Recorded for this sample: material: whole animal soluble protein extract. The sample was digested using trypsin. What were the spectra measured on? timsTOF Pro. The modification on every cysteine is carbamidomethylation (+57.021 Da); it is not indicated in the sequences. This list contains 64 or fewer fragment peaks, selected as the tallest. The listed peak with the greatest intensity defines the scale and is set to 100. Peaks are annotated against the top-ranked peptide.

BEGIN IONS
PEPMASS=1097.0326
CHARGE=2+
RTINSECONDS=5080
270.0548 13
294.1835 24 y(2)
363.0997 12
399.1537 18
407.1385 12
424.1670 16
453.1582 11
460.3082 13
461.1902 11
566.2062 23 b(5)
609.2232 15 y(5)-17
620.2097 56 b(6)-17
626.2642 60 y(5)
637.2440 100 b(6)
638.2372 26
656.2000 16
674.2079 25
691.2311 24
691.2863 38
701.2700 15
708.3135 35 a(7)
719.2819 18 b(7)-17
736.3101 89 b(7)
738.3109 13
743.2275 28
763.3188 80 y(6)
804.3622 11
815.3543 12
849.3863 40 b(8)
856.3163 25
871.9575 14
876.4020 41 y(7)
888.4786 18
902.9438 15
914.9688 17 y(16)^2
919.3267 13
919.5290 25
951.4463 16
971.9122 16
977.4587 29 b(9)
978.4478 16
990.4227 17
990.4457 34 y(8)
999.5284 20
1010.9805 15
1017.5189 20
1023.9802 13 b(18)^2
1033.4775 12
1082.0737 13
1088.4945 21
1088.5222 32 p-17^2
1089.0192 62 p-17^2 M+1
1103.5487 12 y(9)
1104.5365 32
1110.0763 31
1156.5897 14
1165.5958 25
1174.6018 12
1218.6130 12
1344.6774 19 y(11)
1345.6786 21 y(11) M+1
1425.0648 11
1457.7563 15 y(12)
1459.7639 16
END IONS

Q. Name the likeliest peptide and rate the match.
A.
1) CGFSNAVLQILNLHGCDFK - very high, 99%

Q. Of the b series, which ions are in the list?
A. b5, b6, b7, b8, b9 and b18.

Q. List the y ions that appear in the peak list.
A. y2, y5, y6, y7, y8, y9, y11, y12 and y16.

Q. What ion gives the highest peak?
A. That's b(6) at m/z 637.2440, in other words the first 6 residues (CGFSNA), charge 1+.

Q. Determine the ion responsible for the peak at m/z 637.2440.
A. The ion at m/z 637.2440 is b(6), corresponding to the first 6 residues (CGFSNA), charge 1+.